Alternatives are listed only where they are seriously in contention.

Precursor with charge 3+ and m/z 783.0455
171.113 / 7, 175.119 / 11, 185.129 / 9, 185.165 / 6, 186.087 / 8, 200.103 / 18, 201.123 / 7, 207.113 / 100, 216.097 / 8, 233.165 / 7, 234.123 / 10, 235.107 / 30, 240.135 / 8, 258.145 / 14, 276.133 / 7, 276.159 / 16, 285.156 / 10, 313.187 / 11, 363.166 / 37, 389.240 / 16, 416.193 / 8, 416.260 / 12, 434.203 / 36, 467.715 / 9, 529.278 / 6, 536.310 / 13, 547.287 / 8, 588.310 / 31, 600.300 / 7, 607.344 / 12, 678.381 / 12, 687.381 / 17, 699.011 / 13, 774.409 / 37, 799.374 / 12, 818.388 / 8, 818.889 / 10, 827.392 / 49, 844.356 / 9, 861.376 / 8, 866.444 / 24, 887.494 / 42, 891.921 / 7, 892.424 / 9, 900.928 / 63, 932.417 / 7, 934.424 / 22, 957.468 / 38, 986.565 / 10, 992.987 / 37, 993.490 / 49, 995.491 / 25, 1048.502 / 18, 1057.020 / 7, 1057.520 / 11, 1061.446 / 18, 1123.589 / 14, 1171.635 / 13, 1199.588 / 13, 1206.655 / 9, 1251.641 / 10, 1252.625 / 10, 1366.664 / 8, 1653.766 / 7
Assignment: SFQALFGTEDQKEGMAAFLEK
Estimated probability: 99%
Alternative assignments: nothing close
Elemental formula: C105H159N25O34S | Mass error: -2.4 ppm | Backbone bonds with an ion: 15 of 20 | From protein: enoyl-CoA hydratase (Pden_4513, A1BAN3) | Taxon: Paracoccus denitrificans | Observed mass: 2346.115 Da
Interpreted peaks: y2 = 276.159; y3 = 389.240; y4 = 536.310; y5 = 607.344; y6 = 678.381; y8 = 866.444; y9 = 995.491; y10 = 1123.589; y11 = 1251.641; y12 = 1366.664; y15 = 1653.766; y15++ = 827.392; y16++ = 900.928; y17++ = 957.468; y18++ = 992.987; y19++ = 1057.020; b2 = 235.107; b3 = 363.166; b4 = 434.203; b5 = 547.287; y2-H2O = 258.145; y15-H2O++ = 818.388; y16-H2O++ = 891.921; y19-NH3++ = 1048.502; b4-H2O = 416.193; b5-H2O = 529.278; a2 = 207.113; AL internal = 185.129; QA internal = 200.103; FQ internal = 276.133; QAL internal = 313.187; y15-H2O++ iso1 = 818.889; y16-H2O++ iso1 = 892.424; y18++ iso1 = 993.490; y19++ iso1 = 1057.520

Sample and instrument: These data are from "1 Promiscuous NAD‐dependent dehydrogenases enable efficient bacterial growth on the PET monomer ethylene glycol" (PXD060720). The sample material stems from Paracoccus denitrificans SD1. Digestion enzyme: trypsin. Spectra from Orbitrap Exploris 480, fragmentation method HCD.